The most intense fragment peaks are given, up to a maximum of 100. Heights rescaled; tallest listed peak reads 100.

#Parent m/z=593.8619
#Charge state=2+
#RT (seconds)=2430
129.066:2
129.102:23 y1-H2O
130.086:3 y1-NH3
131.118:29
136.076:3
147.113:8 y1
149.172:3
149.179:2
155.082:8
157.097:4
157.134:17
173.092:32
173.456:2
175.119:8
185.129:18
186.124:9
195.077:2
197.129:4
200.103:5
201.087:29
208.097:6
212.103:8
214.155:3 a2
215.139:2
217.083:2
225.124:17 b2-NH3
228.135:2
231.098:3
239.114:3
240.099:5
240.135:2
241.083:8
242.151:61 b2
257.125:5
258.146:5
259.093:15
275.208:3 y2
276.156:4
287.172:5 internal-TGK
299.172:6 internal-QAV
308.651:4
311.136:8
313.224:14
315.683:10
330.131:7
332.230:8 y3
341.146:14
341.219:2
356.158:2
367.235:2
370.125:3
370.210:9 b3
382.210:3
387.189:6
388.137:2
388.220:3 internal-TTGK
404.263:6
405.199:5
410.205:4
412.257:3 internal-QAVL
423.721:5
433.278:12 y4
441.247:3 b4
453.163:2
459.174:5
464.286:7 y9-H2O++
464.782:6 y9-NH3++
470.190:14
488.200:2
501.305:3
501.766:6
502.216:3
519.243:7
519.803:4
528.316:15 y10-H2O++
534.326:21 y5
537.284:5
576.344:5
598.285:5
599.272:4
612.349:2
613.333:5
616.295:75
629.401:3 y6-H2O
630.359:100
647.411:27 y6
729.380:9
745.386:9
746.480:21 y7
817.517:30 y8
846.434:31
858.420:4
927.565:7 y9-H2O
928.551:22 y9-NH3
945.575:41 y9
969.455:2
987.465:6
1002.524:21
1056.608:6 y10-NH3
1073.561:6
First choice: LQQAVLTTGKK
Estimated confidence: very high, 99%
Mods: none
Elemental formula: C52H95N15O16
Intensity explained: 36%
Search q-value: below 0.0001
Stretches of unproven order: L1-Q2
Looks chimeric with: AEEEIPNEEK (2+, m/z 594.28): b2 at 201.087; y2 at 276.156; b3 at 330.131; y3 at 405.199; b4 at 459.174; y4 at 519.243; y5 at 616.295; y6 at 729.380; y7 at 858.420; y8 at 987.465

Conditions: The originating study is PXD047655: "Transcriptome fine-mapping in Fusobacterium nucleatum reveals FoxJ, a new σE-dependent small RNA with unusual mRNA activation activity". This one is from Fusobacterium nucleatum subsp. nucleatum ATCC 23726. Proteins were proteolysed with trypsin. Mass spectrometer: Orbitrap Fusion. Fragmentation method: HCD.